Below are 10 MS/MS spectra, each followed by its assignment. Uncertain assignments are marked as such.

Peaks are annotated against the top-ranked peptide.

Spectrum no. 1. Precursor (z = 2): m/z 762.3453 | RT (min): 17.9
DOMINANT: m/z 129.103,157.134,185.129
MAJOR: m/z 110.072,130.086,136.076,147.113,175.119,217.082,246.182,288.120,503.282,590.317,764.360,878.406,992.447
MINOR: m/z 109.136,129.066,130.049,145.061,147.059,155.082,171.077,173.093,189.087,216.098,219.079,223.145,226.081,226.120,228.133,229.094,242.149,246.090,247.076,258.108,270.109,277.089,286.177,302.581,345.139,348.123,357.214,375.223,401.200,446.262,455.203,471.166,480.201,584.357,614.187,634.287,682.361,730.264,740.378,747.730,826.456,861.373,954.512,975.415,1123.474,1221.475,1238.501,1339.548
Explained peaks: 129.066 -> int. GA | 129.103 -> y1-H2O | 130.086 -> y1-NH3 | 145.061 -> int. SG | 147.113 -> y1 | 155.082 -> int. AT-H2O | 157.134 -> a2 | 173.093 -> int. AT | 185.129 -> b2 | 189.087 -> int. TD-CO | 216.098 -> int. SGA | 217.082 -> int. TD | 219.079 -> int. DM-CO | 229.094 -> int. NN | 246.090 -> int. MN | 246.182 -> y2 | 247.076 -> int. DM | 258.108 -> int. GAE | 270.109 -> int. ATD-H2O | 286.177 -> b3 | 288.120 -> int. ATD | 345.139 -> int. SGAE | 348.123 -> int. TDM | 357.214 -> y3-H2O | 375.223 -> y3 | 401.200 -> b4 | 446.262 -> y4 | 503.282 -> y5 | 590.317 -> y6 | 764.360 -> y7 | 861.373 -> y8-NH3 | 878.406 -> y8 | 975.415 -> y9-NH3 | 992.447 -> y9 | 1123.474 -> y10 | 1221.475 -> y11-NH3 | 1238.501 -> y11 | 1339.548 -> y12
Plausible peptides:
1. IATDMNNC[Propionamide]SGAEVK [90%]

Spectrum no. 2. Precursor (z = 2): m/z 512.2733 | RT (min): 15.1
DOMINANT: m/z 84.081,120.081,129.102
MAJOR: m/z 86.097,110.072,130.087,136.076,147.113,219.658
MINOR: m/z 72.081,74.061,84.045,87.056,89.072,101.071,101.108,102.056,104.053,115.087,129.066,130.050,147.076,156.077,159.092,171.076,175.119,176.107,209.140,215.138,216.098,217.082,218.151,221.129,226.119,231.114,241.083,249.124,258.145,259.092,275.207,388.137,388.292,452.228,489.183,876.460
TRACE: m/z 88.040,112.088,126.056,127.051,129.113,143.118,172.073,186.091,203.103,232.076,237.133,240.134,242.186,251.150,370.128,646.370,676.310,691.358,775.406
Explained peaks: 74.061 -> immonium T | 84.045 -> immonium E-H2O | 84.081 -> immonium K-NH3 | 86.097 -> immonium L/I | 101.108 -> immonium K | 102.056 -> immonium E | 120.081 -> immonium F | 129.102 -> y1-H2O | 130.087 -> y1-NH3 | 147.113 -> y1 | 221.129 -> a2 | 231.114 -> b2-H2O | 249.124 -> b2 | 275.207 -> y2 | 388.137 -> int. EEE | 388.292 -> y3 | 489.183 -> int. TEEE | 646.370 -> y5 | 775.406 -> y6 | 876.460 -> y7
Plausible peptides:
1. FTEEEIKK [85%]

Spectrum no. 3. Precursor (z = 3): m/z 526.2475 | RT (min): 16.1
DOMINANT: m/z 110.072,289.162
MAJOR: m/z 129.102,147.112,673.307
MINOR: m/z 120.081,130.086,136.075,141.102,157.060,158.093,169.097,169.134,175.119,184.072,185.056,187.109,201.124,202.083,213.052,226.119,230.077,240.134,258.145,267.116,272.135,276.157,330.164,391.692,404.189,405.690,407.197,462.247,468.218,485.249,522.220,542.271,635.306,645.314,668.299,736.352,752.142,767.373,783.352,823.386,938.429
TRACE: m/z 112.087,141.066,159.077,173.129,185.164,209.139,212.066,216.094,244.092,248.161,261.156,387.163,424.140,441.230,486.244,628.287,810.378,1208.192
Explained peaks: 110.072 -> immonium H | 112.087 -> immonium R-NH3 | 120.081 -> b2-NH3++ | 136.075 -> immonium Y | 158.093 -> y1-NH3 | 173.129 -> int. VT-CO | 175.119 -> y1 | 201.124 -> int. VT | 202.083 -> int. ND-CO | 230.077 -> int. ND | 272.135 -> y2-NH3 | 289.162 -> y2 | 387.163 -> y3-NH3 | 404.189 -> y3 | 405.690 -> b7++ | 468.218 -> b4-NH3 | 485.249 -> b4 | 542.271 -> b5 | 645.314 -> a6 | 668.299 -> y5 | 673.307 -> b6 | 767.373 -> y6 | 810.378 -> b7
Plausible peptides:
1. RVNDGMHVTYN[Deamidated]NR [99%]

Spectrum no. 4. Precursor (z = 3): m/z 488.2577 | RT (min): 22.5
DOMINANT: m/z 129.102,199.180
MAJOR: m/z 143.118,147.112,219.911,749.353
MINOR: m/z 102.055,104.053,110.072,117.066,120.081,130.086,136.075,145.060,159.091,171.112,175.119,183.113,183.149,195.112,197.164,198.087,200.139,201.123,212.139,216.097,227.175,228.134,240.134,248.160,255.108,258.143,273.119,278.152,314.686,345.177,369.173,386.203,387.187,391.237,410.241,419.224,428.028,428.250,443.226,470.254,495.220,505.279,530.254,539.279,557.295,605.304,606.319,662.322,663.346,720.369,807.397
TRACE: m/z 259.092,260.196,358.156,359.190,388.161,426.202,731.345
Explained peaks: 102.055 -> immonium E | 104.053 -> immonium M | 129.102 -> y1-H2O | 130.086 -> y1-NH3 | 143.118 -> a2 | 147.112 -> y1 | 171.112 -> b2 | 198.087 -> int. GGT-H2O | 216.097 -> int. GGT | 255.108 -> int. GTN-H2O | 273.119 -> int. GTN | 278.152 -> y2 | 369.173 -> int. KEE-H2O | 386.203 -> int. GTNL | 387.187 -> int. KEE | 391.237 -> y3 | 410.241 -> b4-H2O | 428.250 -> b4 | 505.279 -> y4 | 539.279 -> b5-H2O | 557.295 -> b5 | 606.319 -> y5 | 663.346 -> y6 | 720.369 -> y7 | 807.397 -> y8
Plausible peptides:
1. GIKEEVSGGTNLMK [99%]

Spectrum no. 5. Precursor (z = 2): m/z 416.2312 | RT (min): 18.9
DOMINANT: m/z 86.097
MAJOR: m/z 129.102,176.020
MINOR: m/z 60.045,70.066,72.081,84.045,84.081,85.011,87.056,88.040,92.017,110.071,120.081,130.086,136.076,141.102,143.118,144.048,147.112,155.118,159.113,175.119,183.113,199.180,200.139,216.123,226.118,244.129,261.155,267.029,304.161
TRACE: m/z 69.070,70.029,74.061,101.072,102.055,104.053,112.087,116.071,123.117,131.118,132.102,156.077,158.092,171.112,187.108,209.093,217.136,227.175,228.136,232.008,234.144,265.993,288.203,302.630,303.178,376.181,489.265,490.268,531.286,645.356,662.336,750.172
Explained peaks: none made
Plausible peptides: unidentified

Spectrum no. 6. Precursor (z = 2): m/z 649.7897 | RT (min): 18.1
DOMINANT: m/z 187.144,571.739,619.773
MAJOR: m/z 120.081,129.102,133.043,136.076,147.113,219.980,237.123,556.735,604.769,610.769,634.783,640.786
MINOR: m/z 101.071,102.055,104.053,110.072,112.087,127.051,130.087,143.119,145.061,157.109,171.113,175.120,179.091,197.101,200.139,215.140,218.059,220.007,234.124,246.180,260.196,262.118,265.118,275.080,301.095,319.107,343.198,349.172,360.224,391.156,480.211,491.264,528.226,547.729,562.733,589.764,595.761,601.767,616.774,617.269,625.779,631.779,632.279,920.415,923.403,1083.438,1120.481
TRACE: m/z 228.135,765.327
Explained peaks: 104.053 -> immonium M | 129.102 -> y1-H2O | 130.087 -> y1-NH3 | 133.043 -> immonium C(cam) | 147.113 -> y1 | 187.144 -> a2 | 215.140 -> b2 | 246.180 -> y2 | 301.095 -> int. C[Carbamidomethyl]GT-H2O | 319.107 -> int. C[Carbamidomethyl]GT | 343.198 -> y3-NH3 | 360.224 -> y3 | 491.264 -> y4 | 589.764 -> y10-H2O++ | 640.786 -> precursor-NH3++ | 765.327 -> y6 | 923.403 -> y8 | 1083.438 -> y9
Plausible peptides:
1. TLC[Carbamidomethyl]GTC[Carbamidomethyl]NMNVK with an M+1 precursor [95%]

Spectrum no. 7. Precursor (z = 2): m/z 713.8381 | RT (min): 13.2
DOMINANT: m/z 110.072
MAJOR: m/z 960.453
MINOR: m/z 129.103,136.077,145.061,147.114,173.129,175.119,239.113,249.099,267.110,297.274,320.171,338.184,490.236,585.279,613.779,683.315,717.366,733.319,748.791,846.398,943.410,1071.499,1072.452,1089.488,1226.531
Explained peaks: 110.072 -> immonium H | 173.129 -> a2 | 175.119 -> y1 | 239.113 -> int. HE-CO | 249.099 -> int. HE-H2O | 267.110 -> int. HE | 320.171 -> b3-H2O | 338.184 -> b3 | 490.236 -> y4 | 613.779 -> y10++ | 717.366 -> y6 | 846.398 -> y7 | 943.410 -> y8-NH3 | 960.453 -> y8 | 1071.499 -> y9-H2O | 1072.452 -> y9-NH3 | 1089.488 -> y9 | 1226.531 -> y10
Plausible peptides:
1. SIHENENISNNR [99%]

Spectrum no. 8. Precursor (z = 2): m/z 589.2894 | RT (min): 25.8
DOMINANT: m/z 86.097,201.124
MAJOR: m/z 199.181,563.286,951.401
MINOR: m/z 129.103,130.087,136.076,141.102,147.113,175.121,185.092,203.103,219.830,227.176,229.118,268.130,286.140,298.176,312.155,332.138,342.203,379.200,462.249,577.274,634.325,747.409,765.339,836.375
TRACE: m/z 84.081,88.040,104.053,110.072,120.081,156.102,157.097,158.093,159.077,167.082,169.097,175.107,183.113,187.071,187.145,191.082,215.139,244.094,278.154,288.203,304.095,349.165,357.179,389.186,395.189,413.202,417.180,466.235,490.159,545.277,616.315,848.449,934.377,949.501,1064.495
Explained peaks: 86.097 -> immonium L/I | 88.040 -> immonium D | 104.053 -> immonium M | 158.093 -> y1-NH3 | 159.077 -> int. DA-CO | 175.121 -> y1 | 187.071 -> int. DA | 199.181 -> a2 | 201.124 -> int. ID-CO | 227.176 -> b2 | 229.118 -> int. ID | 244.094 -> int. DAG | 304.095 -> int. GMD | 332.138 -> y2-NH3 | 342.203 -> b3 | 349.165 -> y2 | 357.179 -> int. IDAG | 417.180 -> int. GMDI | 462.249 -> y3 | 577.274 -> y4 | 765.339 -> y6 | 836.375 -> y7 | 934.377 -> y8-NH3 | 951.401 -> y8 | 1064.495 -> y9
Plausible peptides:
1. LIDAGMDIC[Propionamide]R [90%]

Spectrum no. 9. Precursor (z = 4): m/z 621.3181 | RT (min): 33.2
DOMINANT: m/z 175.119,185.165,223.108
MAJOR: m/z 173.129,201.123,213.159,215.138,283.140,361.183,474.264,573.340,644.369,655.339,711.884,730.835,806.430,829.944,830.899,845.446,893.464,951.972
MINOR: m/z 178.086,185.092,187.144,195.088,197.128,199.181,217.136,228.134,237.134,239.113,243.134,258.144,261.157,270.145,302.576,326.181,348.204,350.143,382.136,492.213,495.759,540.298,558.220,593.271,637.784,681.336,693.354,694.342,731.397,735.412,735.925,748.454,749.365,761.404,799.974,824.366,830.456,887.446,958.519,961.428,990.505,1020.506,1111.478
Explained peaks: 175.119 -> y1 | 185.165 -> a2 | 187.144 -> int. IT-CO | 197.128 -> int. IT-H2O | 213.159 -> b2 | 215.138 -> int. IT | 228.134 -> int. LN | 237.134 -> int. HV | 239.113 -> int. TH | 243.134 -> int. LE | 258.144 -> int. SAV | 361.183 -> y3 | 382.136 -> int. HED | 474.264 -> y4 | 573.340 -> y5 | 644.369 -> y6 | 655.339 -> y12++ | 711.884 -> y13++ | 731.397 -> y7 | 761.404 -> y14++ | 824.366 -> b7 | 829.944 -> y15++ | 845.446 -> y8 | 887.446 -> y16++ | 951.972 -> y17++ | 958.519 -> y9 | 961.428 -> b8 | 1020.506 -> y18++
Plausible peptides:
1. VLETHEDHVITEVLNSAVIGER with a sodium ion in place of a proton (+21.982 Da); the site is not settled [90%]

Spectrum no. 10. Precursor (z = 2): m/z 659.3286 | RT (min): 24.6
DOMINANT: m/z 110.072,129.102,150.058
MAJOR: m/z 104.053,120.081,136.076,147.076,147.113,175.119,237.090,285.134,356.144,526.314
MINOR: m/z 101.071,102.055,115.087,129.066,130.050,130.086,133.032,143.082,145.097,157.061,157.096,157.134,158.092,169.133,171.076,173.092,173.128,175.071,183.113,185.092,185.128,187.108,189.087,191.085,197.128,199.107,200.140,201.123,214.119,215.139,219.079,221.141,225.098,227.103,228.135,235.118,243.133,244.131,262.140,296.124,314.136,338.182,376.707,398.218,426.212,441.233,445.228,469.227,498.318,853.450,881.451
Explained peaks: 102.055 -> immonium E | 104.053 -> immonium M | 110.072 -> immonium H | 120.081 -> immonium F | 150.058 -> y1 | 219.079 -> y2-H2O | 237.090 -> y2 | 356.144 -> int. PEE | 376.707 -> b6++ | 398.218 -> int. LFH | 441.233 -> b7++ | 469.227 -> int. PEEI | 498.318 -> a4 | 526.314 -> b4 | 881.451 -> b7
Plausible peptides:
1. KLFHPEEISSM [99%]

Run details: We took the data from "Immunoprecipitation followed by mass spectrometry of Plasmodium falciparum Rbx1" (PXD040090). Source species: Plasmodium falciparum 3D7. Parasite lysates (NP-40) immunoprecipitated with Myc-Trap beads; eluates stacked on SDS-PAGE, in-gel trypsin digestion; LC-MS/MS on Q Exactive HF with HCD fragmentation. Sample conditions: genotype: episomal PfRbx1-myc expression; treatment: Myc-Trap immunoprecipitation; extract: anti-Myc immunoprecipitate eluate. The proteins underwent trypsin digestion. Tandem mass spectra were obtained on Q Exactive HF by means of HCD fragmentation.